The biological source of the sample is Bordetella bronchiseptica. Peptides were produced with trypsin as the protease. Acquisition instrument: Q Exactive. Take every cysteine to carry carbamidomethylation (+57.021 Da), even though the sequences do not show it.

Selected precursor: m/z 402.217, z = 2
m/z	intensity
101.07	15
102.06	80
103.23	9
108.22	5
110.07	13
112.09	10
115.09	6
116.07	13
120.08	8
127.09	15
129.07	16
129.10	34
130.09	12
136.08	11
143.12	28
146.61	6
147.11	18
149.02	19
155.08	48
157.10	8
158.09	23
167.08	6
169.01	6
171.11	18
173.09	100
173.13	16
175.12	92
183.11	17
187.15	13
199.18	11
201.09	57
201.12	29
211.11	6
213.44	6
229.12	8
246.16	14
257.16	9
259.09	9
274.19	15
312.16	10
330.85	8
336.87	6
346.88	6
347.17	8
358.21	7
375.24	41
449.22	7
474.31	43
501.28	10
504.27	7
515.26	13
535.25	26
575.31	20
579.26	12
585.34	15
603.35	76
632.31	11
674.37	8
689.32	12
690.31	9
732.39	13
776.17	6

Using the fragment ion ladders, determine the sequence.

The precursor's neutral mass is 802.419 Da, given m/z 402.217 and charge 2+.

Starting from water plus a proton (19.018), the y series reads from the C-terminus:
y1 175.12: +156.10 = R
y2 274.19: +99.07 = V
y3 375.24: +101.05 = T
y4 474.31: +99.07 = V
y5 603.35: +129.04 = E
y6 732.39: +129.04 = E
Gap from the last y ion to MH+: 71.04 = A

The matching peptide is AEEVTVR; 802.418 Da is its calculated mass.

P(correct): 99%
Assigned peaks: 175.12 (y1), 274.19 (y2), 375.24 (y3), 474.31 (y4), 603.35 (y5), 732.39 (y6), 201.09 (b2), 158.09 (y1-NH3), 257.16 (y2-NH3), 358.21 (y3-NH3), 585.34 (y5-H2O), 173.09 (a2), 173.13 (VT-CO internal), 183.11 (VT-H2O internal), 201.12 (VT internal), 211.11 (EV-H2O internal), 229.12 (EV internal), 259.09 (EE internal), 102.06 (imm. E), 112.09 (imm. R-NH3)